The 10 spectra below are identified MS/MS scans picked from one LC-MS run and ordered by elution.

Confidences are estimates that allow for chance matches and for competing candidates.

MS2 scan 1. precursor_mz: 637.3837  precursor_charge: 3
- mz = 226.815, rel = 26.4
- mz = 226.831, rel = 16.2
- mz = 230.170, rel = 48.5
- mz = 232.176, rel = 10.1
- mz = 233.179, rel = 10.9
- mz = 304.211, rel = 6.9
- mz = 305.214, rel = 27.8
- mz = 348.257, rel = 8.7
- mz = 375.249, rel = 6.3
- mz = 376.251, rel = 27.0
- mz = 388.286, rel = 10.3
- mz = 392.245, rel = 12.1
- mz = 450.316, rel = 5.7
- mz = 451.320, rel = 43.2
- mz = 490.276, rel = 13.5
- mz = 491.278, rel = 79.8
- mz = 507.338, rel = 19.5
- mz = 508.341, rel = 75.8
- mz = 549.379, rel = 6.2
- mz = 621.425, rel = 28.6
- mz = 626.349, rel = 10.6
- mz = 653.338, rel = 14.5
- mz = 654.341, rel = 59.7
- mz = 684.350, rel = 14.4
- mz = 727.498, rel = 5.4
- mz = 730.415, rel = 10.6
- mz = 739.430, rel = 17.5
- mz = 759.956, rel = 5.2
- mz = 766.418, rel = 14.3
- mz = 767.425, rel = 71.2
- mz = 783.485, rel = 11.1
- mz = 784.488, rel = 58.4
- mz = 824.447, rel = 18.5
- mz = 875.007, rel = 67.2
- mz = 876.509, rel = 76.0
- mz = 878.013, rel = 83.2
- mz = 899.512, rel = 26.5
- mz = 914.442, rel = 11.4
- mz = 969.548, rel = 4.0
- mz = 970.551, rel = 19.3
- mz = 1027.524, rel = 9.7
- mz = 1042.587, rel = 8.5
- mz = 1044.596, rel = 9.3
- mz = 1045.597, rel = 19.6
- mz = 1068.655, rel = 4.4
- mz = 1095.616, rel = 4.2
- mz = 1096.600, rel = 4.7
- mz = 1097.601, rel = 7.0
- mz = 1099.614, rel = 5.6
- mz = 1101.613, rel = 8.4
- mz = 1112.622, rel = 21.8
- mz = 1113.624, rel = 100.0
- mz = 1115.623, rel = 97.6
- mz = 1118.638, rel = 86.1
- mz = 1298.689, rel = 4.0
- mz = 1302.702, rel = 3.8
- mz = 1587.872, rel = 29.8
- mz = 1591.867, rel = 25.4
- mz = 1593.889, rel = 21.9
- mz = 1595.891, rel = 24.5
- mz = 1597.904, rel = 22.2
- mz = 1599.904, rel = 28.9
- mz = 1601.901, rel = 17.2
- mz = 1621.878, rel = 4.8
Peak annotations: 451.320 is y1 +K[TMTpro], 549.379 is y4(2+) +TLK[TMTpro], 759.956 is y7(2+) +YEE, 392.245 is b1 +[TMTpro]-S, 684.350 is b3 +YE, 914.442 is b5 +ET, 1027.524 is b6 +L, 730.415 is b7(2+) +K[TMTpro], 305.214 is cleaved tag
Candidate peptides:
  [TMTpro]-SYEETLK[TMTpro]K[TMTpro], 90%
Explained intensity: 9% | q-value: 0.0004 | Order not shown by the fragments: Y2-E3

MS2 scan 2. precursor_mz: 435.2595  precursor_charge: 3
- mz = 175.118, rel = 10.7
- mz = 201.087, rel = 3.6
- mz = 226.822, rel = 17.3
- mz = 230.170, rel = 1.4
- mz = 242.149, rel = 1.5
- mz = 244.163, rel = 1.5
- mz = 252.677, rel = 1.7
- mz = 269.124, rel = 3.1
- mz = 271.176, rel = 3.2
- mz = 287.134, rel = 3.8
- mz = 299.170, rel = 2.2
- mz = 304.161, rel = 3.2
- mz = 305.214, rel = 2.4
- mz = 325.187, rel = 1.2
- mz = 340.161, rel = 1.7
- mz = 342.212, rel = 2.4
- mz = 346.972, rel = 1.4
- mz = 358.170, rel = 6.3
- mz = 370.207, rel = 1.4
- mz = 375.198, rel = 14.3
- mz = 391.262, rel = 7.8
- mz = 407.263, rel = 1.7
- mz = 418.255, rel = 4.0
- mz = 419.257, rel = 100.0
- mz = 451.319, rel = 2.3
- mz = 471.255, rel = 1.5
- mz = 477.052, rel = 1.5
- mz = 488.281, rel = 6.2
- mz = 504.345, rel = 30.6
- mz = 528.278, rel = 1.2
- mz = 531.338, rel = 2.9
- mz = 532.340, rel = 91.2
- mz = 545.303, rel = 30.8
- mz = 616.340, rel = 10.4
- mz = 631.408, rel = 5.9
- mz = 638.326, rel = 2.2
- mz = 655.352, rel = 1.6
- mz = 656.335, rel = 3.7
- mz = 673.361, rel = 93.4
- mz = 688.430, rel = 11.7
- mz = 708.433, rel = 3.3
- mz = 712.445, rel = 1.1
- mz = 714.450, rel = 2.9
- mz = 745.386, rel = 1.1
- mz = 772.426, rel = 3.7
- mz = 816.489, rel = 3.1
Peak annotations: 175.118 is y1 +R, 304.161 is y2 +E, 375.198 is y3 +A, 488.281 is y4 +L, 545.303 is y5 +G, 616.340 is y6 +A, 673.361 is y7 +G, 772.426 is y8 +V, 419.257 is b1 +[TMTpro]-N, 532.340 is b2 +I, 631.408 is b3 +V, 688.430 is b4 +G, 816.489 is b6 +AG, 287.134 is y2-17, 358.170 is y3-17, 471.255 is y4-17, 528.278 is y5-17, 655.352 is y7-18, 656.335 is y7-17, 391.262 is a1, 504.345 is a2, 201.087 is int AE, 242.149 is int AGL, 299.170 is int GAGL, 305.214 is cleaved tag
Candidate peptides:
  [TMTpro]-NIVGAGLAER, 99%
Explained intensity: 88% | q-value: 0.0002 | Order not shown by the fragments: none

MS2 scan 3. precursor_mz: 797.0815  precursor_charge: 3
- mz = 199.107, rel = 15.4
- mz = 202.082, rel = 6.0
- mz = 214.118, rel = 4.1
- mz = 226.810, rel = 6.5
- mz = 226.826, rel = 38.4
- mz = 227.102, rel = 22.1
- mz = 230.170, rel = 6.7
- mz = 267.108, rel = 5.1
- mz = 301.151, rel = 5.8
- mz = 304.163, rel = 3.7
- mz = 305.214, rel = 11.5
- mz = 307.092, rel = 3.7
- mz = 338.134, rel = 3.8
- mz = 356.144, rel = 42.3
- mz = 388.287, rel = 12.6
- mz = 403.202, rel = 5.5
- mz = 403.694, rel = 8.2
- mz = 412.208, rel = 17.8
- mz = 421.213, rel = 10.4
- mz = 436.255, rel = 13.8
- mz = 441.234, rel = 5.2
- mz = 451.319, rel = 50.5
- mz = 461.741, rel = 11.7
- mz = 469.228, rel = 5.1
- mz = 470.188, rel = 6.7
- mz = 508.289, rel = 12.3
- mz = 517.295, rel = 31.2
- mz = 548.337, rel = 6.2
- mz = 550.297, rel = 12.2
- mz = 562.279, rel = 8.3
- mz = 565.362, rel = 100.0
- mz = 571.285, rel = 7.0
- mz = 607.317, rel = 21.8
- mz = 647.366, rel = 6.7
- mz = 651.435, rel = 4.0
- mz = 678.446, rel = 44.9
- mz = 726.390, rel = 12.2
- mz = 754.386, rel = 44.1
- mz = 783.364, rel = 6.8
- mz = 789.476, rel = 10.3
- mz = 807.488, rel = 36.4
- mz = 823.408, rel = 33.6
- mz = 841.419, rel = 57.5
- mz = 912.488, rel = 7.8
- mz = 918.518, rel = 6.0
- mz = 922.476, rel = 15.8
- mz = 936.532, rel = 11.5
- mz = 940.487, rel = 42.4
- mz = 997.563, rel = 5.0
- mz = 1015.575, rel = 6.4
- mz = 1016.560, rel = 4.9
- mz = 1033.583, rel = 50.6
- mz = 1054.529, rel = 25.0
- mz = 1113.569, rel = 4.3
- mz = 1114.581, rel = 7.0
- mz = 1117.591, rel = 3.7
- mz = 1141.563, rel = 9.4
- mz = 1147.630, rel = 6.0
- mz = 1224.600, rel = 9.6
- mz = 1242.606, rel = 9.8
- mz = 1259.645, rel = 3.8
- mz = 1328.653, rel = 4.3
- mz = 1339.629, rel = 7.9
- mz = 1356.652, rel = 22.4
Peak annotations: 451.319 is y1 +K[TMTpro], 565.362 is y2 +N, 678.446 is y3 +I, 807.488 is y4 +E, 936.532 is y5 +E, 1033.583 is y6 +P, 517.295 is y6(2+), 1147.630 is y7 +N, 436.255 is b1 +[TMTpro]-M, 550.297 is b2 +N, 607.317 is b3 +G, 754.386 is b4 +F, 841.419 is b5 +S, 940.487 is b6 +V, 1054.529 is b7 +N, 1141.563 is b8 +S, 1242.606 is b9 +T, 1356.652 is b10 +N, 548.337 is y2-17, 789.476 is y4-18, 918.518 is y5-18, 1015.575 is y6-18, 1016.560 is y6-17, 508.289 is y6-18(2+), 823.408 is b5-18, 922.476 is b6-18, 1224.600 is b9-18, 1339.629 is b10-17, 726.390 is a4, 912.488 is a6, 1113.569 is a8, 1328.653 is a10, 199.107 is int PE-28, 202.082 is int NS, 214.118 is int VN, 227.102 is int PE, 301.151 is int SVN, 338.134 is int PEE-18, 356.144 is int PEE, 469.228 is int PEEI, 470.188 is int NPEE, 305.214 is cleaved tag
Candidate peptides:
  [TMTpro]-MNGFSVNSTNPEEINK[TMTpro], 99%
Explained intensity: 82% | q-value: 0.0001 | Order not shown by the fragments: none

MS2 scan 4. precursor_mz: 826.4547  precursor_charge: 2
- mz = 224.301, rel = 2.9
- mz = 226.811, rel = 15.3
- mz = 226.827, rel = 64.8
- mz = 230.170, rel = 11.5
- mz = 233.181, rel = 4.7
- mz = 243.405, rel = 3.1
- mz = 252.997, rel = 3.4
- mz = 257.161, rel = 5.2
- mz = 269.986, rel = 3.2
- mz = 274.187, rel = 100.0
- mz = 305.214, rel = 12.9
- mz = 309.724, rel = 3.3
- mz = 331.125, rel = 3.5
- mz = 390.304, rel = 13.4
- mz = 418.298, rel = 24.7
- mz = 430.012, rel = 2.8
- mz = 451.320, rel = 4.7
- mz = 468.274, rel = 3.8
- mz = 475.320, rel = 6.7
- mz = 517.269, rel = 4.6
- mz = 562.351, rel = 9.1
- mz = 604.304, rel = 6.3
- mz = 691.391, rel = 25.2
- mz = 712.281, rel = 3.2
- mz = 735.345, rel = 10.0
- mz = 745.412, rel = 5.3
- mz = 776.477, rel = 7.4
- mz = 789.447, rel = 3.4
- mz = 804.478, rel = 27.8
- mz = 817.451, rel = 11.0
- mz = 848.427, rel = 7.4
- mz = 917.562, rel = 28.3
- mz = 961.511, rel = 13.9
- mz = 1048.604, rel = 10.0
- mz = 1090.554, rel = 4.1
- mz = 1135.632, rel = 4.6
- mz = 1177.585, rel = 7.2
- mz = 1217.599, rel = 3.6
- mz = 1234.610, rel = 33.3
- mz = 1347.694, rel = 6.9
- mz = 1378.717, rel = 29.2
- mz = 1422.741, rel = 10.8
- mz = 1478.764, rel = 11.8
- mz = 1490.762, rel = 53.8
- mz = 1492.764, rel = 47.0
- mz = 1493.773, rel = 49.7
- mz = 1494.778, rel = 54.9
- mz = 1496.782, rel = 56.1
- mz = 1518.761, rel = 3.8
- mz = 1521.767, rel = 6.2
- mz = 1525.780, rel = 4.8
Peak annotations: 274.187 is y2 +VR, 517.269 is y4 +QD, 604.304 is y5 +S, 735.345 is y6 +M, 848.427 is y7 +L, 961.511 is y8 +I, 1090.554 is y9 +E, 1177.585 is y10 +S, 1234.610 is y11 +G, 418.298 is b1 +[TMTpro]-L, 475.320 is b2 +G, 562.351 is b3 +S, 691.391 is b4 +E, 804.478 is b5 +I, 917.562 is b6 +L, 1048.604 is b7 +M, 1135.632 is b8 +S, 1378.717 is b10 +QD, 257.161 is y2-17, 390.304 is a1, 776.477 is a5, 817.451 is precursor-18(2+), 331.125 is int SQD, 305.214 is cleaved tag
Candidate peptides:
  [TMTpro]-LGSEILMSQDVR, 99%
Explained intensity: 48% | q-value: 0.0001 | Order not shown by the fragments: Q9-D10, V11-R12

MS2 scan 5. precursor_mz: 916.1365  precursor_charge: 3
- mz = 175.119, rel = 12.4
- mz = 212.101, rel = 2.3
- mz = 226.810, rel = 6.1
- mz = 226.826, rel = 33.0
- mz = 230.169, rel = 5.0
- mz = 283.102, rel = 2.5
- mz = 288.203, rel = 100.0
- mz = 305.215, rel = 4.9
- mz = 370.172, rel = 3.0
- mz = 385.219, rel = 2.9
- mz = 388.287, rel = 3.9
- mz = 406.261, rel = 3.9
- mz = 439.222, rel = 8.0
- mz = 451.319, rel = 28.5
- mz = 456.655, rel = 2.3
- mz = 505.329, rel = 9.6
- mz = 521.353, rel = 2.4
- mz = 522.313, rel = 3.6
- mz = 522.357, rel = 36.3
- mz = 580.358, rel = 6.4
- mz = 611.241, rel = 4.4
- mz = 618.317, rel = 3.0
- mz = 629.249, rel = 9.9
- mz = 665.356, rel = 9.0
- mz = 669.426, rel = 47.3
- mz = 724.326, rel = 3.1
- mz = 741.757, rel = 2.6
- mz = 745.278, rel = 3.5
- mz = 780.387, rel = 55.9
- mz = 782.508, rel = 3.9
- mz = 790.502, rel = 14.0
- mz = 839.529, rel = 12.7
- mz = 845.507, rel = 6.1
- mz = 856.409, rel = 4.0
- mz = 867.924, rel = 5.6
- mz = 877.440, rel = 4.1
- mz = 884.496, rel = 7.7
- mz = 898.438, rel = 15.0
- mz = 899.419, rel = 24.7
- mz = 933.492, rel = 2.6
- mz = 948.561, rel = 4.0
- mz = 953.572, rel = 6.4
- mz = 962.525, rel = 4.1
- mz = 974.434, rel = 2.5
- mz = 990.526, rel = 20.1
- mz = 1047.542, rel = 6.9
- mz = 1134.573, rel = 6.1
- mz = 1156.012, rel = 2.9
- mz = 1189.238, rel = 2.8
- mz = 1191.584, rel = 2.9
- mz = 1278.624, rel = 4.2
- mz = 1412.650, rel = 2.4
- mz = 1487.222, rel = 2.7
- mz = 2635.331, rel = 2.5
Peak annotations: 451.319 is y1 +K[TMTpro], 522.357 is y2 +A, 669.426 is y3 +F, 782.508 is y4 +L, 839.529 is y5 +G, 953.572 is y6 +N, 406.261 is b1 +[TMTpro]-T, 505.329 is b2 +V, 665.356 is b3 +C[Carbamidomethyl], 780.387 is b4 +D, 877.440 is b5 +P, 990.526 is b6 +L, 1047.542 is b7 +G, 1134.573 is b8 +S, 1191.584 is b9 +G, 1278.624 is b10 +S, 962.525 is a6, 305.215 is cleaved tag
Candidate peptides:
  [TMTpro]-TVC[Carbamidomethyl]DPLGSGSANNSENGLFAK[TMTpro], 99%
Explained intensity: 45% | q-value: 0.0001 | Order not shown by the fragments: A11-E15

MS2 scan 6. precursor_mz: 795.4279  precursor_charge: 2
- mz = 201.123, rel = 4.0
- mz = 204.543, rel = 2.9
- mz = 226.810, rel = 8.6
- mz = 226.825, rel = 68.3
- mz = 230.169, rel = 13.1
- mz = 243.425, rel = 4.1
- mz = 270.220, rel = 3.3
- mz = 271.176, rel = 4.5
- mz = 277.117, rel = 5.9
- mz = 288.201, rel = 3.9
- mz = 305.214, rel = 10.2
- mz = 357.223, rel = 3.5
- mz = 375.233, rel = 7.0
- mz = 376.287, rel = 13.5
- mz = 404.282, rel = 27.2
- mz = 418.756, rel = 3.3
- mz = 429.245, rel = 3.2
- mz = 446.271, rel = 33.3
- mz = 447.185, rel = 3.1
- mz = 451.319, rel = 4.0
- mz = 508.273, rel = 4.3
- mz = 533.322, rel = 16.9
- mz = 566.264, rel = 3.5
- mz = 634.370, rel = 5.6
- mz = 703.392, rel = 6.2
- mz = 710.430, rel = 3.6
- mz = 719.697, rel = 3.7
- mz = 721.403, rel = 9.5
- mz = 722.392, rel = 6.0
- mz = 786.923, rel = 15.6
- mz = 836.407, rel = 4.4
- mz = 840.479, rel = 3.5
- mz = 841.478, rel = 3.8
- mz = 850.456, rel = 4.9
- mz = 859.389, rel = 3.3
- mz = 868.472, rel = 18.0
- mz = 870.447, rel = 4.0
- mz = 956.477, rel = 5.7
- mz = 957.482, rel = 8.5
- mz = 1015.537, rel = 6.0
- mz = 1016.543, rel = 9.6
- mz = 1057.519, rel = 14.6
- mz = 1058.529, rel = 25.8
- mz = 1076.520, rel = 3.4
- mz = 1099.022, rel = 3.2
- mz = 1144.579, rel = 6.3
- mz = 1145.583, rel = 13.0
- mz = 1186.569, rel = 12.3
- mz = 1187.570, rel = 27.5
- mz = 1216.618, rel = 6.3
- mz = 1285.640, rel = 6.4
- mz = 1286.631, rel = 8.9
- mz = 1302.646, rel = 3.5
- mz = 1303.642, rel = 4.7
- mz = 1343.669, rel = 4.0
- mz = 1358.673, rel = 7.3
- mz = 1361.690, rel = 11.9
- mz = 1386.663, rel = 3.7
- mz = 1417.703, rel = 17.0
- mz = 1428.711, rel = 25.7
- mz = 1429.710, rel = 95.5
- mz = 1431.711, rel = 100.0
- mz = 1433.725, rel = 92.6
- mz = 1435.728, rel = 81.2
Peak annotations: 288.201 is y2 +LR, 375.233 is y3 +S, 446.271 is y4 +A, 956.477 is y8, 1057.519 is y9 +T, 1186.569 is y10 +E, 404.282 is b1 +[TMTpro]-V, 533.322 is b2 +E, 634.370 is b3 +T, 721.403 is b4 +S, 868.472 is b5 +F, 1015.537 is b6 +F, 1144.579 is b7 +E, 1302.646 is b9 +AS, 271.176 is y2-17, 357.223 is y3-18, 429.245 is y4-17, 703.392 is b4-18, 850.456 is b5-18, 376.287 is a1, 840.479 is a5, 305.214 is cleaved tag, 1303.642 is b9 M+1
Candidate peptides:
  [TMTpro]-VETSFFEASLR, 99%
Explained intensity: 24% | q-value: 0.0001 | Order not shown by the fragments: L10-R11

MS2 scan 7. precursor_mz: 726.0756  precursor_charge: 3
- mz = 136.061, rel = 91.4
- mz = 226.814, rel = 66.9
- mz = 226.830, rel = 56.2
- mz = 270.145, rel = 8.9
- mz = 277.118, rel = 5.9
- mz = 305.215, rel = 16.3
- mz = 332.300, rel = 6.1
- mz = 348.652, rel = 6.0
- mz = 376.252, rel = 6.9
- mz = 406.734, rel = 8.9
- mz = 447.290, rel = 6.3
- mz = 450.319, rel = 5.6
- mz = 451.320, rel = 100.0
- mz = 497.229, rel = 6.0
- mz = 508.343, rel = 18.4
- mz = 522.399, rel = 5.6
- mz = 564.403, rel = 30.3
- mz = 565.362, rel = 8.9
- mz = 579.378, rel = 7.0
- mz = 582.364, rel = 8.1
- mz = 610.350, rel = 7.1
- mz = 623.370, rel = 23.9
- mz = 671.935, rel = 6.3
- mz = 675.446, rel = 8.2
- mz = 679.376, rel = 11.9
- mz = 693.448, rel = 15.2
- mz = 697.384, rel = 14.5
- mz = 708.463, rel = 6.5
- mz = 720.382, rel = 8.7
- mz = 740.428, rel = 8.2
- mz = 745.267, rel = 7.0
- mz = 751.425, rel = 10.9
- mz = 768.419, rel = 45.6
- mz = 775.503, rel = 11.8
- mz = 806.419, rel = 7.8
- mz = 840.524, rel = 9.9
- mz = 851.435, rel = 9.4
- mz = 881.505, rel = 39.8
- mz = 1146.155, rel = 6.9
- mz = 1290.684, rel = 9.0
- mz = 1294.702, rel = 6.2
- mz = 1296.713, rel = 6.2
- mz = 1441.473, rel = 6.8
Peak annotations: 451.320 is y1 +K[TMTpro], 564.403 is y2 +I, 693.448 is y3 +E, 840.524 is y4 +F, 740.428 is y11(2+), 376.252 is b1 +[TMTpro]-A, 447.290 is b2 +A, 610.350 is b3 +Y, 697.384 is b4 +S, 768.419 is b5 +A, 881.505 is b6 +L, 675.446 is y3-18, 679.376 is b4-18, 582.364 is a3, 270.145 is int PAT, 277.118 is int EF, 305.215 is cleaved tag
Candidate peptides:
  [TMTpro]-AAYSALPATGEFEIK[TMTpro], 99%
Explained intensity: 45% | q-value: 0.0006 | Order not shown by the fragments: P7-E11

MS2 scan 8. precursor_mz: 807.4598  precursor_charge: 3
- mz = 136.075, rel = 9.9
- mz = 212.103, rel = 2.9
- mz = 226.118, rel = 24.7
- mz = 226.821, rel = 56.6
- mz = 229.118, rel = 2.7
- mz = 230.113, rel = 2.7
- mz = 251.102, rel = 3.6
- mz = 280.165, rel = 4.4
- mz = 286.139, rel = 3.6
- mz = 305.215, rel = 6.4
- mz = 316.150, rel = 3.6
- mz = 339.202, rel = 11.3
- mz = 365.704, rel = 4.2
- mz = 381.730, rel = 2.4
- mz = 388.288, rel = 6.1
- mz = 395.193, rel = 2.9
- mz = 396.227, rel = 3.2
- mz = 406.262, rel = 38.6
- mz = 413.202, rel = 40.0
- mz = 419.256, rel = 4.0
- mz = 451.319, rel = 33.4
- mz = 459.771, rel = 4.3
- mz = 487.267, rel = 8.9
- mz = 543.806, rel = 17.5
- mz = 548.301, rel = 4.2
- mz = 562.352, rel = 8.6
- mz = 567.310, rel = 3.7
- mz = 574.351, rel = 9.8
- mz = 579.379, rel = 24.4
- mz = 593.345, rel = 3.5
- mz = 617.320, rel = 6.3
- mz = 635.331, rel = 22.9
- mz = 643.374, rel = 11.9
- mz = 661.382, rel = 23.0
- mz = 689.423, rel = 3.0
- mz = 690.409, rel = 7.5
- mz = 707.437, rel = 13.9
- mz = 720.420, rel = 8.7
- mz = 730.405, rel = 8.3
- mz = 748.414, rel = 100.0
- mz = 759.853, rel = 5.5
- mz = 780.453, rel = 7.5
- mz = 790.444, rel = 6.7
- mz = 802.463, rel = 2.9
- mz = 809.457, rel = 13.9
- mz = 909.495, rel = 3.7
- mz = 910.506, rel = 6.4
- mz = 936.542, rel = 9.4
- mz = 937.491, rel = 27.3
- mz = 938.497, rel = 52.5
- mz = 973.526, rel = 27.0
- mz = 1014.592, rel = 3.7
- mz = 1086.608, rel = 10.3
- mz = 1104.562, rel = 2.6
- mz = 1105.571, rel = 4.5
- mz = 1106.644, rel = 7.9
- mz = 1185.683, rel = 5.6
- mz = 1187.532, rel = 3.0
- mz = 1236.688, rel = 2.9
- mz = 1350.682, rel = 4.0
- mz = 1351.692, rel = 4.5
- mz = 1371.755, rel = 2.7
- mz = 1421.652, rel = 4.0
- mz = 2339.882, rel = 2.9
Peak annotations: 451.319 is y1 +K[TMTpro], 579.379 is y2 +Q, 707.437 is y3 +Q, 936.542 is y5 +QT, 1106.644 is y7 +GL, 419.256 is b1 +[TMTpro]-N, 548.301 is b2 +E, 635.331 is b3 +S, 748.414 is b4 +L, 973.526 is b6 +PQ, 1086.608 is b7 +L, 1185.683 is b8 +V, 562.352 is y2-17, 689.423 is y3-18, 690.409 is y3-17, 459.771 is y5-18(2+), 617.320 is b3-18, 730.405 is b4-18, 720.420 is a4, 286.139 is int VEG, 339.202 is int LPQ, 567.310 is int PQLVE, 305.215 is cleaved tag
Candidate peptides:
  [TMTpro]-NESLPQLVEGLQTQQK[TMTpro], 99%
Explained intensity: 43% | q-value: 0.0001 | Order not shown by the fragments: P5-Q6, G10-L11, Q12-T13

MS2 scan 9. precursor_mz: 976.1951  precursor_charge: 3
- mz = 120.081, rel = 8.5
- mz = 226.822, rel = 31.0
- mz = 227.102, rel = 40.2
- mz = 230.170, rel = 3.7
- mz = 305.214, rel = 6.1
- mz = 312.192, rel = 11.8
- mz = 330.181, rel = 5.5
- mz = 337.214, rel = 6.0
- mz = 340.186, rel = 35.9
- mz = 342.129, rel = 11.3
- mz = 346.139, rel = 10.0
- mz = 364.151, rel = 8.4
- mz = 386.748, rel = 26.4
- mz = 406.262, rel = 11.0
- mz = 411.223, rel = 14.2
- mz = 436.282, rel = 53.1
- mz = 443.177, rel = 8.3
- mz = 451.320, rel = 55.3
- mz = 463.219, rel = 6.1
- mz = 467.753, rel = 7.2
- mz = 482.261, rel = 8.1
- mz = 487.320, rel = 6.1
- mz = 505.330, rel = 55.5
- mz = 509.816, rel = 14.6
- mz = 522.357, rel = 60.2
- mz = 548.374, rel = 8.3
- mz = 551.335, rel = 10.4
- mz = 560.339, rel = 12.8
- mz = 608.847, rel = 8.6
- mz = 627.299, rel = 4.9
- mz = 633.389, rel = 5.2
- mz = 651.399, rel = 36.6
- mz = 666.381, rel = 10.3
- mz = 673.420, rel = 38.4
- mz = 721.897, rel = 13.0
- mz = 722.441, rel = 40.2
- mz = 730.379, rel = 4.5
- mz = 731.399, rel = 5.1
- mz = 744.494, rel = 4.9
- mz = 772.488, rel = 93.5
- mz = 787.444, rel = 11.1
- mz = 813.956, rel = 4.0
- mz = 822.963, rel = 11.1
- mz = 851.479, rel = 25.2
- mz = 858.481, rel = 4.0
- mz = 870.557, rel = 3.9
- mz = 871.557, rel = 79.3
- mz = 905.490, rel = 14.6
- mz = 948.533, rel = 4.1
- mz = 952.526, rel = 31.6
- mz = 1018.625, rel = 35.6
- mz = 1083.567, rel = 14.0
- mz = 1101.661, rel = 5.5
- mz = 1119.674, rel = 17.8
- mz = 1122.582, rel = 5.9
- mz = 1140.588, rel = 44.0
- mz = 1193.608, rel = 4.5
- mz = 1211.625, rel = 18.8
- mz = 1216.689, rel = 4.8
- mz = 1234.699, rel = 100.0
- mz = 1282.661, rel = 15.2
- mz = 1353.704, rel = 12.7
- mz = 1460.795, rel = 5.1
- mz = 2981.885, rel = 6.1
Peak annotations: 451.320 is y1 +K[TMTpro], 522.357 is y2 +A, 651.399 is y3 +E, 722.441 is y4 +A, 851.479 is y5 +E, 952.526 is y6 +T, 1083.567 is y7 +M, 1140.588 is y8 +G, 1211.625 is y9 +A, 1282.661 is y10 +A, 1353.704 is y11 +A, 406.262 is b1 +[TMTpro]-T, 505.330 is b2 +V, 673.420 is b4 +PA, 772.488 is b5 +V, 871.557 is b6 +V, 1018.625 is b7 +F, 1119.674 is b8 +T, 1234.699 is b9 +D, 1460.795 is b11 +PE, 633.389 is y3-18, 1122.582 is y8-18, 1193.608 is y9-18, 487.320 is b2-18, 1101.661 is b8-18, 1216.689 is b9-18, 744.494 is a5, 227.102 is int PE, 340.186 is int PEI, 342.129 is int DPE, 346.139 is int FTD-18, 364.151 is int FTD, 411.223 is int PEIA, 443.177 is int TDPE, 463.219 is int VFTD, 482.261 is int PEIAA, 120.081 is immonium F, 305.214 is cleaved tag
Candidate peptides:
  [TMTpro]-TVPAVVFTDPEIAAAGMTEAEAK[TMTpro], 99%
Explained intensity: 77% | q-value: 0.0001 | Order not shown by the fragments: P3-A4, P10-E11

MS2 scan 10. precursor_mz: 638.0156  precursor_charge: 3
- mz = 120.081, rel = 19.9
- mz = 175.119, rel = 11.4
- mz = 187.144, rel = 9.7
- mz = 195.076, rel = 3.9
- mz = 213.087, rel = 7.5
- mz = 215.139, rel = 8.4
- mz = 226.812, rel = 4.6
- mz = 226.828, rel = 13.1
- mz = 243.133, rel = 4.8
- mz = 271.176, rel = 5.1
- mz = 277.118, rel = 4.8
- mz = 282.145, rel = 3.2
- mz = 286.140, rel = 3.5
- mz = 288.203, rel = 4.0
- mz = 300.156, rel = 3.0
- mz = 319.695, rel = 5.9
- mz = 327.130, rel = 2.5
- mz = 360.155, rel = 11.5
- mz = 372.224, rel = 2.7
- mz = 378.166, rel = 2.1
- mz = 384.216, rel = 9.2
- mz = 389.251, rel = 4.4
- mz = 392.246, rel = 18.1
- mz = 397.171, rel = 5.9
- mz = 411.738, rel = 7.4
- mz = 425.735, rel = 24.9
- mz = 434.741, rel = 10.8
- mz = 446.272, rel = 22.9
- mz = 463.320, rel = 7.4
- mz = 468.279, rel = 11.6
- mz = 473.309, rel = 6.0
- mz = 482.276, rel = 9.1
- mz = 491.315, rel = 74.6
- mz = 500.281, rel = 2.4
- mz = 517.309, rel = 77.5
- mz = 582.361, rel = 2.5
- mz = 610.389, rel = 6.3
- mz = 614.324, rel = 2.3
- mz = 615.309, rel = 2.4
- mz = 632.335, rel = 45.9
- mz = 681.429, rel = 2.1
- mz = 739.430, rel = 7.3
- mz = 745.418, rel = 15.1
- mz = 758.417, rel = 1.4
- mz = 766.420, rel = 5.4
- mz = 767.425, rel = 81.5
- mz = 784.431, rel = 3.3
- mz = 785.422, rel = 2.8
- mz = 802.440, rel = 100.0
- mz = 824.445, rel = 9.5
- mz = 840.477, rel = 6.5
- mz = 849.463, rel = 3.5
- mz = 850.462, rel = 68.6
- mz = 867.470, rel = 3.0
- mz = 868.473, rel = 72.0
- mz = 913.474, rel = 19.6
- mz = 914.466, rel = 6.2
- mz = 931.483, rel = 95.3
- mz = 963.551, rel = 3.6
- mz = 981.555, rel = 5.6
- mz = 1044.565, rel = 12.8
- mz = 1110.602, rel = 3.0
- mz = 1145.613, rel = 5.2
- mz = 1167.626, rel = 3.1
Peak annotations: 175.119 is y1 +R, 288.203 is y2 +L, 389.251 is y3 +T, 446.272 is y4 +G, 517.309 is y5 +A, 632.335 is y6 +D, 745.418 is y7 +L, 802.440 is y8 +G, 931.483 is y9 +E, 1044.565 is y10 +I, 1145.613 is y11 +T, 392.246 is b1 +[TMTpro]-S, 491.315 is b2 +V, 767.425 is b4 +FE, 868.473 is b5 +T, 981.555 is b6 +I, 1110.602 is b7 +E, 1167.626 is b8 +G, 271.176 is y2-17, 372.224 is y3-17, 500.281 is y5-17, 614.324 is y6-18, 615.309 is y6-17, 784.431 is y8-18, 785.422 is y8-17, 913.474 is y9-18, 473.309 is b2-18, 850.462 is b5-18, 963.551 is b6-18, 463.320 is a2, 610.389 is a3, 739.430 is a4, 840.477 is a5, 187.144 is int TI-28, 215.139 is int TI, 243.133 is int IE, 277.118 is int FE, 282.145 is int IEG-18, 286.140 is int GLD, 300.156 is int IEG, 360.155 is int FET-18, 378.166 is int FET, 120.081 is immonium F
Candidate peptides:
  [TMTpro]-SVFETIEGLDAGTLR, 99%
Explained intensity: 85% | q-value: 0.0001 | Order not shown by the fragments: F3-E4

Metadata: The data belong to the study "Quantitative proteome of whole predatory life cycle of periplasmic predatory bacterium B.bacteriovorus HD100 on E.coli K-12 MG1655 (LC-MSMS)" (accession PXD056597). Organism(s): Bdellovibrio bacteriovorus HD100. Experimental condition: strain: HD100 and K-12 MG1655; material: cell pellet; genotype: wild type; medium: Ca/HEPES buffer. The digestion used trypsin. Mass spectrometer used: Orbitrap Fusion Lumos.